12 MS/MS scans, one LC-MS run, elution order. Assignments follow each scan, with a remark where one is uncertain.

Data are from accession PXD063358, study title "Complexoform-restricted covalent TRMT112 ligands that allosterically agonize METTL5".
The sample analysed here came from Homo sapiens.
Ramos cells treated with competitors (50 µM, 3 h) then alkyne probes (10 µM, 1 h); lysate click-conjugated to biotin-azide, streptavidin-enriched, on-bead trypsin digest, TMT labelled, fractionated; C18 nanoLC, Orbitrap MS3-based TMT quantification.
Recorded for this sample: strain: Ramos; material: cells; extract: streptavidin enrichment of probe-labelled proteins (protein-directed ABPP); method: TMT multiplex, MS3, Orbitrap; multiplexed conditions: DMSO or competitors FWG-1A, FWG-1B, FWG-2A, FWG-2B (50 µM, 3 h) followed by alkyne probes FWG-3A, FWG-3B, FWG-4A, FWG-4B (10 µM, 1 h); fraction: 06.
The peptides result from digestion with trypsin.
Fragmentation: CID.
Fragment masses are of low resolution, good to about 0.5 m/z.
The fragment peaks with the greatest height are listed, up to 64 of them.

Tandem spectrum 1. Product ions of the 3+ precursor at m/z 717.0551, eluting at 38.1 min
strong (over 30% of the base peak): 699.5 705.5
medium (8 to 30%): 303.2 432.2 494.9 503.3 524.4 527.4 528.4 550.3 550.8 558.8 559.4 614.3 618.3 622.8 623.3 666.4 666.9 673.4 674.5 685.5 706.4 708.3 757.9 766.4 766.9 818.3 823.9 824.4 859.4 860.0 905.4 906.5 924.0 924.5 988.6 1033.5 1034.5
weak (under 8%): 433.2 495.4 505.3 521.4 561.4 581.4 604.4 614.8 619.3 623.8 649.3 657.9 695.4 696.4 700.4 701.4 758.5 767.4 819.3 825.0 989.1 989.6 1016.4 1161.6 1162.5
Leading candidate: K(tmtpro)QISNLQQSISDAEQR
P(correct): 90%
Close rivals: (tmtpro)-KQISNLQQSISDAEQR (10%)
Formula: C83[13C]7H154N26[15N]2O32 | Explained intensity: 54% | Stretches of unproven order: K1-Q2, S4-L6, Q15-R16
Labelled peaks (best match):
y6	705.5
y6 iso1	706.4
y5	618.3
y8	905.4
b8^2	622.8
y3	432.2
y9	1033.5
y4	503.3
b14^2	924.5
b6	988.6
y8 iso1	906.5
b9^2	666.4
b7^2	558.8
b6^2	494.9
y7	818.3
b11^2	766.4
b3	674.5
y2	303.2
y9 iso1	1034.5
b12^2	823.9
b2	561.4
y7 iso1	819.3
y10	1161.6
y10^2	581.4
y9-NH3	1016.4
y5 iso1	619.3
y3 iso1	433.2

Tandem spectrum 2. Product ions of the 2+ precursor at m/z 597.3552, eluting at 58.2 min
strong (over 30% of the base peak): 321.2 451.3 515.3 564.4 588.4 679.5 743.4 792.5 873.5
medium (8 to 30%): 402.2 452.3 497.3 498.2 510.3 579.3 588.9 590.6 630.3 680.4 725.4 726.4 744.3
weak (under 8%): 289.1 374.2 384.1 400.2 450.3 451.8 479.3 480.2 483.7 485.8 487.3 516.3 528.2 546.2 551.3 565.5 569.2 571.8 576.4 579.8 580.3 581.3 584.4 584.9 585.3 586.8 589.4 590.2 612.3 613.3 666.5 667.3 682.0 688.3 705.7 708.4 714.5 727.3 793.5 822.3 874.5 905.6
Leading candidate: SSNLLDLK(tmtpro)
P(correct): 99%
Close rivals: none close
Formula: C46[13C]7H93N11[15N]2O17 | Explained intensity: 67% | Stretches of unproven order: none
Labelled peaks:
y1	451.3
y3	679.5
p-H2O^2	588.4
b7	743.4
y2	564.4
y4	792.5
b5	515.3
b6	630.3
b7-NH3	726.4
b4	402.2
b7-H2O	725.4
b5-NH3	498.2
y3 iso1	680.4
b7 iso1	744.3
b5-H2O	497.3
y6^2	510.3
y2 iso1	565.5
y4 iso1	793.5
b6-NH3	613.3
b6-H2O	612.3
y5	905.6
b3	289.1
b5 iso1	516.3
a5	487.3
b7-NH3 iso1	727.3
b4-H2O	384.1

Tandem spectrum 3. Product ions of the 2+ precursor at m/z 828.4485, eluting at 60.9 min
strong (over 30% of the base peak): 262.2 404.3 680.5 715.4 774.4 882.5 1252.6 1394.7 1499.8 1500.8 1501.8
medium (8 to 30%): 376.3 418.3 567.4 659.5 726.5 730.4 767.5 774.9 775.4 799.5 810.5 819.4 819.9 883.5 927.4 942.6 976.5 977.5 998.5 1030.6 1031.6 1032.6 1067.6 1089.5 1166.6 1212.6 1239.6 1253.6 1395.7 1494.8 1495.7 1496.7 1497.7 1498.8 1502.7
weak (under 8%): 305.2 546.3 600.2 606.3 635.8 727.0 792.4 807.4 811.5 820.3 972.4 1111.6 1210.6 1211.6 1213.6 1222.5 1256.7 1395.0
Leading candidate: (tmtpro)-VYISN(deam)GQVLDSR
P(correct): 99%
Close rivals: none close
Formula: C66[13C]7H119N17[15N]2O24 | Explained intensity: 50% | Stretches of unproven order: G6-Q7, L9-D10, S11-R12
Labelled peaks:
y7	774.4
b5	882.5
b10	1394.7
y11	1252.6
b3	680.5
y2	262.2
b1	404.3
b2	567.4
y9	976.5
b5 iso1	883.5
p-H2O^2	819.4
b8	1166.6
y11 iso1	1253.6
y10	1089.5
b4	767.5
b7	1067.6
y9 iso1	977.5
a1	376.3

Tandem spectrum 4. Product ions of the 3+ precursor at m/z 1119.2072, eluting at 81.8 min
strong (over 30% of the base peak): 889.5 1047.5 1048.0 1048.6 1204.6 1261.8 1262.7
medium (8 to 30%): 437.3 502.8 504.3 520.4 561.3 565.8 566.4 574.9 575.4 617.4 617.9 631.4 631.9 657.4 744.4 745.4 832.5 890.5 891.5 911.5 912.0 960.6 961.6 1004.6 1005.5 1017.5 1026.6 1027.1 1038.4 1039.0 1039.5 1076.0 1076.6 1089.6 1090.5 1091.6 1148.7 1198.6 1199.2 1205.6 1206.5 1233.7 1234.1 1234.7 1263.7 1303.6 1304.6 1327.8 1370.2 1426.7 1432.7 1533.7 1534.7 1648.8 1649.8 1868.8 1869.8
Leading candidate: (tmtpro)-SGAHSFISGLPQ(deam)GYDTEVDEAGSQLSGGQR
P(correct): 60%
Close rivals: (tmtpro)-SGAHSFISGLPQGYDTEVDEAGSQLSGGQR with an M+1 precursor (30%)
Labelled peaks (best match):
b10	1261.8
y20^2	1048.0
y9	889.5
y12	1204.6
y11	1089.6
y12 iso1	1205.6
b7	1004.6
y10	960.6
b18^2	1076.6
b21^2	1234.1
y9 iso1	890.5
y15	1533.7
b7 iso1	1005.5
y6	617.4
b9^2	574.9
y13	1303.6
b10^2	631.4
b17^2	1027.1
b20^2	1198.6
y15 iso1	1534.7
b25^2	1426.7
y11 iso1	1090.5
y10 iso1	961.6
y13 iso1	1304.6
b15^2	912.0
b5	744.4
y20-H2O^2	1039.0
y5	504.3
y16	1648.8
y18 iso1	1869.8
y16 iso1	1649.8
b7^2	502.8
y7	745.4
b3	520.4
y8	832.5
b24^2	1370.2
b9	1148.7
y18	1868.8
b4	657.4
y14	1432.7

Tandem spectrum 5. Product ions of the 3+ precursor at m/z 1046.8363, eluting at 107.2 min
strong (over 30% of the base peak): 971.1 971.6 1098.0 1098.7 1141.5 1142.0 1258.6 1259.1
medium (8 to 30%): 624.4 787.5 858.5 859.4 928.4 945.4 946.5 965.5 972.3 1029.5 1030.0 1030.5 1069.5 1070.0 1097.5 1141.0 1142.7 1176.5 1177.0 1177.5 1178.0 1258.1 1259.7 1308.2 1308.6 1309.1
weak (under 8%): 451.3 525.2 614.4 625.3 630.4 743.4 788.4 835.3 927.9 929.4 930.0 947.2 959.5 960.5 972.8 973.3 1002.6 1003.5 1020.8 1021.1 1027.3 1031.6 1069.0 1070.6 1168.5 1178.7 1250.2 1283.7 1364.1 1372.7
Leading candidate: LDPAQVYASGPNAWDTAVHDASEEYK(tmtpro)
P(correct): 90%
Close rivals: none close
Formula: C133[13C]7H205N33[15N]2O47 | Explained intensity: 31% | Stretches of unproven order: L1-D2, P3-Q5, N12-A13, W14-A21, S22-E23
Labelled peaks:
y20^2	1258.6
y24^3	971.1
y18^2	1141.5
y19^2	1177.0
y16^2	1069.5
y17^2	1097.5
b6	624.4
b8	858.5
b9	945.4
b7	787.5
b8 iso1	859.4
y3	743.4
b10	1002.6
y1	451.3
b6 iso1	625.3
y2	614.4
y5	959.5
b5	525.2
y13^2	927.9
y5 iso1	960.5
y15^2	1020.8

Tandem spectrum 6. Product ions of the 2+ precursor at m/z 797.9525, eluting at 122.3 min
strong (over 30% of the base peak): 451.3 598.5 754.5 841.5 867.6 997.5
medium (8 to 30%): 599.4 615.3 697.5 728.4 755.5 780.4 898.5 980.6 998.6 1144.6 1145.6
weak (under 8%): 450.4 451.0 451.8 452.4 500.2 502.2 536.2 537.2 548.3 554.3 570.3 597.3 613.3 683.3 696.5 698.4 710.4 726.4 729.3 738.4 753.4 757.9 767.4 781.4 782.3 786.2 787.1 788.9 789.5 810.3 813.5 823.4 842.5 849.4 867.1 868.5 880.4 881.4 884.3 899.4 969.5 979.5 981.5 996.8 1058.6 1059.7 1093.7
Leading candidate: DGDDVIIIGVFK(tmtpro)
P(correct): 99%
Close rivals: none close
Formula: C67[13C]7H120N14[15N]2O22 | Explained intensity: 86% | Stretches of unproven order: D1-V5
Labelled peaks:
y2	598.5
y4	754.5
b10	997.5
b8	841.5
y1	451.3
y5	867.6
b7	728.4
b11	1144.6
y3	697.5
y6	980.6
b9	898.5
b10 iso1	998.6
y4 iso1	755.5
b6	615.3
y2 iso1	599.4
b11 iso1	1145.6
b8 iso1	842.5
b10-H2O	979.5
y7	1093.7
b6-H2O	597.3
b8-H2O	823.4
y5 iso1	868.5
b7 iso1	729.3
b9-H2O	880.4
b5	502.2
b7-H2O	710.4
y3 iso1	698.4
b9 iso1	899.4
y6 iso1	981.5
a10	969.5

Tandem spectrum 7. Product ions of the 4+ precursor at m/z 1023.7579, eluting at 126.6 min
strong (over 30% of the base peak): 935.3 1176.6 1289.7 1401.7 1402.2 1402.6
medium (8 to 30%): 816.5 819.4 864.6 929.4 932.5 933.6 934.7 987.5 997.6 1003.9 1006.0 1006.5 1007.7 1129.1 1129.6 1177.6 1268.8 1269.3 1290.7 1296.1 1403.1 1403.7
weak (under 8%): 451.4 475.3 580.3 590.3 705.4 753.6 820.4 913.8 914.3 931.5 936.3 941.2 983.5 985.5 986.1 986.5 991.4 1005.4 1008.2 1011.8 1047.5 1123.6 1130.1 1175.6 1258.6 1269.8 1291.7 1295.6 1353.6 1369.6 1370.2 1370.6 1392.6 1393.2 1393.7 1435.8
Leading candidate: (tmtpro)-GIDDNLDEIPDGEM(ox)PQVDHLVFVVHGIGPVC(cam)DLR with an M+1 precursor
P(correct): 85%
Close rivals: none close
Formula: C172[13C]7H281N45[15N]2O58S2 | Explained intensity: 43% | Stretches of unproven order: G1-I2, P10-D11, G12-M14, P15-V24, G28-D32, L33-R34
Labelled peaks:
y25^2	1402.2
b9	1289.7
b8	1176.6
b9 iso1	1290.7
y18-H2O^2	1007.7
b6	932.5
y20^2	1129.1
b8 iso1	1177.6
b5	819.4
b32^3	1268.8
y23^2	1296.1
y8	929.4
b6 iso1	933.6
y7	816.5
b5 iso1	820.4
b4	705.4
b7	1047.5
y9	986.5
b3	590.3
y10	1123.6
b2	475.3
b10-NH3	1369.6
y25-H2O^2	1392.6

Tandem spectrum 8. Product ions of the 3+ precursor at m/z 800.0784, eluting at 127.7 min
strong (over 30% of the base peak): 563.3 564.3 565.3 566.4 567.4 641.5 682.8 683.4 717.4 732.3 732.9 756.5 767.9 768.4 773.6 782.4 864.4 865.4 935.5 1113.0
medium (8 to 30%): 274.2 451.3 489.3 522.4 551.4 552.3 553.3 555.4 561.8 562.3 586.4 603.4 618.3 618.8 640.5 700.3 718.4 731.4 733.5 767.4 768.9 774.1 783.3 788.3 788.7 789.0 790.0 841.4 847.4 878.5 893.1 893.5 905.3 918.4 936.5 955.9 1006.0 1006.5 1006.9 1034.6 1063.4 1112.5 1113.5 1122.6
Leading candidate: (tmtpro)-LLEAM(ox)DELEVAFNNTNVR
P(correct): 90%
Close rivals: none close
Formula: C97[13C]7H169N25[15N]2O35S | Explained intensity: 33% | Peptide ends: one end was not made by the enzyme | Stretches of unproven order: L1-A4, D6-E7, L8-E9
Labelled peaks:
b9^2	682.8
y7	864.4
b11^2	767.9
b10^2	732.3
y7 iso1	865.4
b17^2	1113.0
y6	717.4
y8	935.5
y7-NH3	847.4
y8 iso1	936.5
y5	603.4
b15^2	1006.5
b7	1122.6
b12^2	841.4
y4	489.3
y9	1034.6
b5	878.5
y2	274.2
b4	731.4
y6-NH3	700.3
y8-NH3	918.4
y5-NH3	586.4

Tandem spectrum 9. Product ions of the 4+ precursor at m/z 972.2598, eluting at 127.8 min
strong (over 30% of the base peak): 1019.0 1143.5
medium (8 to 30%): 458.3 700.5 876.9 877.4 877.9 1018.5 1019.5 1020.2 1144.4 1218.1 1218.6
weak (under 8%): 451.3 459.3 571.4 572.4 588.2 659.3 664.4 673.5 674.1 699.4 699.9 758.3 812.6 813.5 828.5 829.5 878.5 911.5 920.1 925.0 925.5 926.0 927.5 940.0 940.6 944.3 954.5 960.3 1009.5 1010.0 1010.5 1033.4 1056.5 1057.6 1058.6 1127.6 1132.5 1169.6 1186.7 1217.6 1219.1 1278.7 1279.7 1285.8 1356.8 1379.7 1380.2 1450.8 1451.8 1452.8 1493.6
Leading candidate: (tmtpro)-ARDPAPC(cam)PASAPEQPSVPTSLPLIAEVEQLPEGR with an M+2 precursor
P(correct): 70%
Close rivals: (tmtpro)-ARDPAPC(cam)PASAPEQ(deam)PSVPTSLPLIAEVEQLPEGR with an M+1 precursor (20%)
Labelled peaks (best match):
b17^2 or y19^2	1018.5
y4	458.3
b14^2	877.4
b21^2	1218.1
y5	571.4
y13	1450.8
y4 iso1	459.3
y7	828.5
y13 iso1	1451.8
y10	1127.6
y6	699.4
y9	1056.5
y7 iso1	829.5
y5 iso1	572.4
b8	1169.6
y8	927.5

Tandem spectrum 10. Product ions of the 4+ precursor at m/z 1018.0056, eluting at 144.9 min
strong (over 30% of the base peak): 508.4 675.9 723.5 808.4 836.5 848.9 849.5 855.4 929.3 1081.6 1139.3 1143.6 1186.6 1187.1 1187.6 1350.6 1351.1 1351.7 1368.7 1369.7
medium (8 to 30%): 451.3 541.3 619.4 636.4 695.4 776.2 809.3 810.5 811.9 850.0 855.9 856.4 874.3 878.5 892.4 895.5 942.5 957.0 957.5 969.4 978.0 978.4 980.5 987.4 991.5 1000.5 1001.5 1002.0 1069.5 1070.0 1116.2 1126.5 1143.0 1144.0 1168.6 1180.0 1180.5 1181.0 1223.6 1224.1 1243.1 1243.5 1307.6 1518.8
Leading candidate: (tmtpro)-FQDLSEGSSISQLSFAEDISADEDDQILSQGK(tmtpro) with an M+1 precursor
P(correct): 99%
Close rivals: none close
Formula: C162[13C]14H277N39[15N]4O66 | Explained intensity: 42% | Stretches of unproven order: F1-D3, E6-G7, S9-I10, S11-Q12, E17-I19, A21-I27
Labelled peaks:
y19^2	1187.1
y2	508.4
y4	723.5
y22^2	1351.1
b10	1368.7
b4	808.4
y5	836.5
y18^2	1143.6
y13^2	855.4
b7	1081.6
b10 iso1	1369.7
b8	1168.6
b16^2	1002.0
b19^2	1180.0
y20^2	1243.5
y17^2	1069.5
y12^2	811.9
b5	895.5
y3	636.4
y1	451.3
b20^2	1224.1
b3	695.4
b4 iso1	809.3
y3-NH3	619.4
b5-NH3	878.5

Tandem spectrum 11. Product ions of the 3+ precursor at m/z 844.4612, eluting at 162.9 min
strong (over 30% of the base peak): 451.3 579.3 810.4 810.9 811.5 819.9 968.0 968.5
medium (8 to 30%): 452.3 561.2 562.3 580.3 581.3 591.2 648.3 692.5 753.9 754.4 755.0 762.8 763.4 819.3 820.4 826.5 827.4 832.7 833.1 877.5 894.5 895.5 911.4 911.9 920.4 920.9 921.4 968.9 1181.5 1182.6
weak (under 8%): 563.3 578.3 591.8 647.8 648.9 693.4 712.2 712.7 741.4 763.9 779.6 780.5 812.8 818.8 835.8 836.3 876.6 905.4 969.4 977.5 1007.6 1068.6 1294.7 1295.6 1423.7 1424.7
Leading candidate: (tmtpro)-VEN(deam)GAEYILETIDSLQK(tmtpro)
P(correct): 95%
Close rivals: none close
Formula: C100[13C]14H185N21[15N]4O38 | Explained intensity: 54% | Stretches of unproven order: V1-N3, G4-E6
Labelled peaks:
y2	579.3
b12-H2O^2	810.4
y1	451.3
b15-H2O^2	968.0
b12^2	819.9
y2-NH3	562.3
y2 iso1	580.3
y5	894.5
b11-H2O^2	753.9
b14^2	920.9
b11^2	762.8
b8	1181.5
b14-H2O^2	911.4
y3	692.5
y1 iso1	452.3
y5 iso1	895.5
b8^2	591.2
b3	648.3
b8 iso1	1182.6
b9^2	647.8
b9	1294.7
y4	779.6
y5-H2O	876.6
b6	905.4
y2-NH3 iso1	563.3
b10	1423.7
b7	1068.6
b9 iso1	1295.6
y6	1007.6
y3 iso1	693.4

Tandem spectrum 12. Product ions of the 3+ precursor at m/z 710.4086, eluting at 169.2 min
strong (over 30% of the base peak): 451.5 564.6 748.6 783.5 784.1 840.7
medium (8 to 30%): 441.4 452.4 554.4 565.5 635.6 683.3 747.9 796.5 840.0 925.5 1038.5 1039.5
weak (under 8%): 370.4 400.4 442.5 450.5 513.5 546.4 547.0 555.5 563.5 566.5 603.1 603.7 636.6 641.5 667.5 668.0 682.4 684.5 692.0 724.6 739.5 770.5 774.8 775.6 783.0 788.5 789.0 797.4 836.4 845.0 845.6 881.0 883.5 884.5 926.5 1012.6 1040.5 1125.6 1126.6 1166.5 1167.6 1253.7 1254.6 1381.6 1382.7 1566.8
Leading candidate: IQSSSMDAK(tmtpro)LEALK(tmtpro)
P(correct): 15%
Close rivals: (tmtpro)-LHSLLGDYYQAIK(tmtpro) (10%)
Labelled peaks (best match):
y1	451.5
y2	564.6
b12^2	783.5
b13^2	840.0
y3	635.6
y2 iso1	565.5
y1 iso1	452.4
b10^2	683.3
b11^2	747.9
y3 iso1	636.6
y2-H2O	546.4